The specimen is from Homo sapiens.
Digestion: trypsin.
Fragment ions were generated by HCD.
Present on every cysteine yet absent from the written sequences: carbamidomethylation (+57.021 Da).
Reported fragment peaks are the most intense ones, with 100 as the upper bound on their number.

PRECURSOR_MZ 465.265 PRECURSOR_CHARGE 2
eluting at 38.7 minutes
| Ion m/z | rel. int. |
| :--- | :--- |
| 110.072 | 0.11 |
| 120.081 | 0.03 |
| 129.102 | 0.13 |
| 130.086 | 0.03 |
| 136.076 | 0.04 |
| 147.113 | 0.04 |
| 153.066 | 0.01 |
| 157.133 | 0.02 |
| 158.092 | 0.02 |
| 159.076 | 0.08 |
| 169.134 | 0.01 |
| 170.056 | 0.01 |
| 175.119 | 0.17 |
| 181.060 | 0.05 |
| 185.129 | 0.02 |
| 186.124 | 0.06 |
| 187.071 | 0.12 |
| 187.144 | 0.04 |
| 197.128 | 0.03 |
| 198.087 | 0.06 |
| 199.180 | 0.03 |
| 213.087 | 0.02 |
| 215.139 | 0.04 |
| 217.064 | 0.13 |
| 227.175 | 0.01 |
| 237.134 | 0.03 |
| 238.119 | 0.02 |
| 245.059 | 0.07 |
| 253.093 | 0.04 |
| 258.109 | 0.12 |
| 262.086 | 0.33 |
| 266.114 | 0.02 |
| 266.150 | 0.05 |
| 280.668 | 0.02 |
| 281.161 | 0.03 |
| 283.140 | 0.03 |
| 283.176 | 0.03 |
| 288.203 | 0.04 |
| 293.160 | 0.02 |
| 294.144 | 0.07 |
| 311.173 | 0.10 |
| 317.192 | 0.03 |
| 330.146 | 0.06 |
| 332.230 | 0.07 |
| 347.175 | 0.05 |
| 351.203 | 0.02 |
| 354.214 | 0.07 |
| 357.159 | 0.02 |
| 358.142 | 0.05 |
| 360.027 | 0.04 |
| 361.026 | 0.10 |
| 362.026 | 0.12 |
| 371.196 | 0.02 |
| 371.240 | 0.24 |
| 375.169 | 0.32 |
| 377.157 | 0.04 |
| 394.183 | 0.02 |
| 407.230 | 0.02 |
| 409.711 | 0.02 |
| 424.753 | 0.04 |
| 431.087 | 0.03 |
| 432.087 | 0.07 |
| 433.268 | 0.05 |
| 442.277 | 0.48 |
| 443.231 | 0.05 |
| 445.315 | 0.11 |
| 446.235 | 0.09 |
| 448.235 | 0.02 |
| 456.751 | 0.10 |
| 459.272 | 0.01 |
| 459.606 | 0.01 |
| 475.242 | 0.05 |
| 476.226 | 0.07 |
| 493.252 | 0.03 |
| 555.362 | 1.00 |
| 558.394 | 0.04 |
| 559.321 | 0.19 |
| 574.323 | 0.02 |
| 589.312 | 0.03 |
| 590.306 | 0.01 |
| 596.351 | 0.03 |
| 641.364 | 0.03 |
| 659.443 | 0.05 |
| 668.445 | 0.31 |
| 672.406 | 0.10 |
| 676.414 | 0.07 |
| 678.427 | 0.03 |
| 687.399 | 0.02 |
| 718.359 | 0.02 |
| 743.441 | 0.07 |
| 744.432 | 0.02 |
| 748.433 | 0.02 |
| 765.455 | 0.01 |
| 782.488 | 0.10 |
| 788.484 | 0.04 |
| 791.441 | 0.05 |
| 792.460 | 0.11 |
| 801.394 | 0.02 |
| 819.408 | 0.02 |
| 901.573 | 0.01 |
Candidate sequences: {"M(ox)NILAPVR": "99%"}
Molecular formula: C40H72N12O11S; Explained intensity: 50%; From protein: Ras-related protein Rab-34 (RAB34, Q9BZG1); Protein positions: 1-8; Observed mass: 928.515 Da; Residues the ladder does not order: P6-V7
Assignments: [(157.133, "internal-LA-CO"), (158.092, "y1-NH3"), (169.134, "internal-PV-CO"), (175.119, "y1"), (185.129, "internal-LA"), (197.128, "internal-PV"), (198.087, "b2-CH4SO"), (199.180, "internal-IL-CO"), (227.175, "internal-IL"), (245.059, "b2-NH3"), (262.086, "b2"), (311.173, "b3-CH4SO"), (347.175, "a3"), (354.214, "y3-NH3"), (357.159, "b3-H2O"), (358.142, "b3-NH3"), (371.240, "y3"), (375.169, "b3"), (433.268, "prec-CH4SO^2"), (442.277, "y4"), (456.751, "prec-NH3^2"), (555.362, "y5"), (668.445, "y6"), (765.455, "y7-NH3"), (782.488, "y7")]